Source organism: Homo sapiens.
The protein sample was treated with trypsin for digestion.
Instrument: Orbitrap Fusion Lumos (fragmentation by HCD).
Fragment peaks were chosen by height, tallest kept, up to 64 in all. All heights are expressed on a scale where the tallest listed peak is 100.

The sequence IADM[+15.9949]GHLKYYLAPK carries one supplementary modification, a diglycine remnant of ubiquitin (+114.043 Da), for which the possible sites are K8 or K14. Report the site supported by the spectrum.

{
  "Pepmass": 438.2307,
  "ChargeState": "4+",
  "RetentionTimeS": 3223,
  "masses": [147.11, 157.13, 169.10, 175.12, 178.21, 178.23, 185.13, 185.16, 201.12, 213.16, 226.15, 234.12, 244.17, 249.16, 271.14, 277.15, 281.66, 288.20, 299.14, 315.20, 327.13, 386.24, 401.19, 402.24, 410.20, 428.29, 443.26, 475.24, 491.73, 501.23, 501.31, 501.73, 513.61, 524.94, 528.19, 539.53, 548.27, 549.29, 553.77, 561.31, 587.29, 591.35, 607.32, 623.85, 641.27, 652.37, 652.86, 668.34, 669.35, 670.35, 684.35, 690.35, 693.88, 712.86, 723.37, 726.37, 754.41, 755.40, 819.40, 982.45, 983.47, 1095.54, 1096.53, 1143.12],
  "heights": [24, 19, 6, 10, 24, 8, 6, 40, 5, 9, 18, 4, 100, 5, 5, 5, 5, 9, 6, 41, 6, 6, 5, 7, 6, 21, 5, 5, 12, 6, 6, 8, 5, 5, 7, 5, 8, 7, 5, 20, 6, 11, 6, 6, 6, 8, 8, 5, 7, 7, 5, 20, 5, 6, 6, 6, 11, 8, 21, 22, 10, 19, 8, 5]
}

The modification is placed on K8, which gives IADM[+15.9949]GHLK[+114.0429]YYLAPK. Judged by y1 at 147.11, y2 at 244.17 and y3 at 315.20, the fit is to K8 and not to K14.

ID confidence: confident, 99%
Assignments:
y1: 147.11
y2: 244.17
y3: 315.20
y4: 428.29
y5: 591.35
y6: 754.41
y9^2: 623.85
b2: 185.13
b6: 641.27
y2-H2O: 226.15
b7-CH4SO: 690.35
a2: 157.13